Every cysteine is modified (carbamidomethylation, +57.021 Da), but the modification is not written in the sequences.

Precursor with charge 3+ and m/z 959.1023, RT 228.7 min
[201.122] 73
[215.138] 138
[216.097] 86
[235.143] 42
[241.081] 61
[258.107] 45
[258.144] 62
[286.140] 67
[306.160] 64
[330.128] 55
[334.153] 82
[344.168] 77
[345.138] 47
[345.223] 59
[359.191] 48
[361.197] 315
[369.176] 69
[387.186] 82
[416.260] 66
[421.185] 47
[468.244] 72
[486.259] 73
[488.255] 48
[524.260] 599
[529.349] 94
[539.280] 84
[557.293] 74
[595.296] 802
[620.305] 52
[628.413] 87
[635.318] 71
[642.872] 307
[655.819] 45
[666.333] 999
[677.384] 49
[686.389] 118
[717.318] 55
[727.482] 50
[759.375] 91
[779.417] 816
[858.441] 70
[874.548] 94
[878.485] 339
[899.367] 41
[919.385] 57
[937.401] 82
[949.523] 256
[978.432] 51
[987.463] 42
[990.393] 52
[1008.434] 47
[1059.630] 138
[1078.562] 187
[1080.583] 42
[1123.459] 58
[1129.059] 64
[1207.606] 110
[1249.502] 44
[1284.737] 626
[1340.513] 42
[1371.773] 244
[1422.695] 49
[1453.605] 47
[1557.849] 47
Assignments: y2 +WR 361.20 | y3 +Y 524.26 | y4 +A 595.30 | y5 +A 666.33 | y6 +L 779.42 | y7 +V 878.49 | y8 +A 949.52 | y9 +E 1078.56 | y10 +E 1207.61 | y12 +SQ 1422.70 | b2 +SL 201.12 | b3 +G 258.14 | b4 +E 387.19 | b6 +VA 557.29 | b7 +C 717.32 | b9 +GY 937.40 | b10 +A 1008.43 | b11 +D 1123.46 | b13 +GC 1340.51 | b14 +L 1453.61 | y2-NH3 344.17 | b4-H2O 369.18 | b5-H2O 468.24 | b6-H2O 539.28 | b9-H2O 919.39 | a4 359.19 | int. SQ 216.10 | int. QE 258.11 | int. GEV 286.14 | int. EEA 330.13 | int. SQE 345.14 | int. AYW 421.19
Likeliest peptide: SLGEVACGYADGCLSQEEAVLAAYWR (confidence 99%)
Modifications: only the fixed ones
Calculated mass: 2874.2953 Da
Explained intensity: 65%
Cleavages seen: 19 of 25
Protein: Fatty acid synthase (FASN, P49327)
Residues: 581-606
Organism: Homo sapiens

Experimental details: Species sampled: Homo sapiens. The sample: material: glioblastoma cell line cells. Spectra were acquired by HCD fragmentation.